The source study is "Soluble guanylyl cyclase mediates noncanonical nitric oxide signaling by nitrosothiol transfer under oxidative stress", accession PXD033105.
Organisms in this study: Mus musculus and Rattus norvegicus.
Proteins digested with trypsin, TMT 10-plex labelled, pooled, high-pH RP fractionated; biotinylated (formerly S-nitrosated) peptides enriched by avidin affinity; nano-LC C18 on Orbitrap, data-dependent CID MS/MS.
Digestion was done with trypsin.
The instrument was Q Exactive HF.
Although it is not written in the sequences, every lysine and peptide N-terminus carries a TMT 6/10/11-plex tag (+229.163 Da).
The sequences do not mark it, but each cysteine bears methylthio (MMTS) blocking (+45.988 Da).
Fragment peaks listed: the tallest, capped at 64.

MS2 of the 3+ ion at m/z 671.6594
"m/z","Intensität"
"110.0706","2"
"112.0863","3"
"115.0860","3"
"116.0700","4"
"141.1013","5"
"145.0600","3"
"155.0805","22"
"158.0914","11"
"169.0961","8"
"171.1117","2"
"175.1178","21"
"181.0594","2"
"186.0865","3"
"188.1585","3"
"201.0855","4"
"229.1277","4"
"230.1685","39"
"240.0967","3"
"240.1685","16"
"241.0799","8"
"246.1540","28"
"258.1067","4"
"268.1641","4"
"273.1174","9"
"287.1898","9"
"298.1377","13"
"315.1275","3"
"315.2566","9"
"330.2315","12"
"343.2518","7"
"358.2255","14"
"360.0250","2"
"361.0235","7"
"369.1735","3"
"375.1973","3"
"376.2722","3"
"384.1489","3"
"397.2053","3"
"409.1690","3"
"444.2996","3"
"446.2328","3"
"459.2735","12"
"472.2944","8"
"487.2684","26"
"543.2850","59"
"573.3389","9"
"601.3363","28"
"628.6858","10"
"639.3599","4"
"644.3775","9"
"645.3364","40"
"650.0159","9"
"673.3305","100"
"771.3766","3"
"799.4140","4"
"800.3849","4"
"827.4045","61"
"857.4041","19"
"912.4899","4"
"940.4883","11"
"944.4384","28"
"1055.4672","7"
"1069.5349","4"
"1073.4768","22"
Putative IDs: {"GAEGEPGIESGQEPAEAR": "99%"}
Bonds covered: 14 of 17; Source protein: Next to BRCA1 gene 1 protein (Nbr1, Q501R9); Position in protein: 781-798
Annotation: 112.0863 -> Imm-R-NH3; 141.1013 -> internal PA-CO; 145.0600 -> internal SG; 155.0805 -> internal PG; 158.0914 -> y1-NH3; 169.0961 -> internal PA; 171.1117 -> internal GI; 175.1178 -> y1; 186.0865 -> internal GQ; 201.0855 -> internal AE; 229.1277 -> y2-NH3; 230.1685 -> intact tag; 240.0967 -> internal QE-H2O; 246.1540 -> y2; 258.1067 -> internal QE; 268.1641 -> internal PGI; 273.1174 -> internal SGQ; 287.1898 -> b1; 298.1377 -> internal EPA; 315.1275 -> internal GQE; 330.2315 -> a2; 358.2255 -> b2; 369.1735 -> internal PAEA; 375.1973 -> y3; 397.2053 -> internal EPGI; 446.2328 -> y4; 459.2735 -> a3; 487.2684 -> b3; 543.2850 -> y5; 645.3364 -> a5; 673.3305 -> b5; 799.4140 -> a7; 800.3849 -> y7; 827.4045 -> b7; 857.4041 -> y8; 912.4899 -> a8; 940.4883 -> b8; 944.4384 -> y9; 1055.4672 -> y10-H2O; 1069.5349 -> b9; 1073.4768 -> y10